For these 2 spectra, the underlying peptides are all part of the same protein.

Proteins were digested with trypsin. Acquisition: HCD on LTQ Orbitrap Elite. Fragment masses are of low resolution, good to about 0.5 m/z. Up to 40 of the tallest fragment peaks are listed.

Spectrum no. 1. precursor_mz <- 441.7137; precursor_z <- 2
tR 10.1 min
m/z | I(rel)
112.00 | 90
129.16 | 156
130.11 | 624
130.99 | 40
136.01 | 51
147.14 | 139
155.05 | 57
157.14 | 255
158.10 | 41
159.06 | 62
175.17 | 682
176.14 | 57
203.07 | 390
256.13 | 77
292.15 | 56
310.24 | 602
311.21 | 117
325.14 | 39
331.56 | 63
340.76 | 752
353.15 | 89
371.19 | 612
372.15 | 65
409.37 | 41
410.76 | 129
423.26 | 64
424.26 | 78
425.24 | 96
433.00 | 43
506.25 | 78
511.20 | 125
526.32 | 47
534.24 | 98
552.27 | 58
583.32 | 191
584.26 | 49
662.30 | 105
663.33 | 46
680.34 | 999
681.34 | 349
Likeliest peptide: TTPGTDYK
Est. probability: 0.99
Other possibilities: none in contention
Ions assigned: 147.14 [y1], 310.24 [y2], 425.24 [y3], 526.32 [y4], 583.32 [y5], 680.34 [y6], 340.76 [y6++], 203.07 [b2], 129.16 [y1-H2O], 130.11 [y1-NH3], 662.30 [y6-H2O], 175.17 [a2], 136.01 [imm(Y)], 584.26 [y5 13C], 681.34 [y6 13C]

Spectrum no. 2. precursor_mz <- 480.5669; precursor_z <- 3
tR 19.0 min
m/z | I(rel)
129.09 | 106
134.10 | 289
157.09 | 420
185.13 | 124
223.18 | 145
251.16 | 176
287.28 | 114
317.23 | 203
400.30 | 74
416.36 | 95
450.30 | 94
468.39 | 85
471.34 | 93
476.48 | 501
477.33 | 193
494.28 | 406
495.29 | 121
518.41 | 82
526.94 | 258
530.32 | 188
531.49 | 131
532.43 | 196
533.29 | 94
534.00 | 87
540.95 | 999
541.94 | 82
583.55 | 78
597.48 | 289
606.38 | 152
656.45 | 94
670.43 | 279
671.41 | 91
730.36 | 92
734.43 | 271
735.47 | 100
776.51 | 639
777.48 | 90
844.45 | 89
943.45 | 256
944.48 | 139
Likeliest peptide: GADRASGDNVHIID
Est. probability: 0.99
Other possibilities: none in contention
Ions assigned: 134.10 [y1], 656.45 [y12++], 129.09 [b2], 400.30 [b4], 471.34 [b5], 730.36 [b8], 844.45 [b9], 943.45 [b10], 540.95 [b11++], 597.48 [b12++], 476.48 [y9-H2O++], 530.32 [a6], 944.48 [b10 13C]

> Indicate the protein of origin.
Glucanase (Ccel_0732, B8I7V4, Ruminiclostridium cellulolyticum).

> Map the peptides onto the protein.
GADRASGDNVHIID (262-275), TTPGTDYK (280-287).

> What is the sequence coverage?
22 of its 885 residues (2%).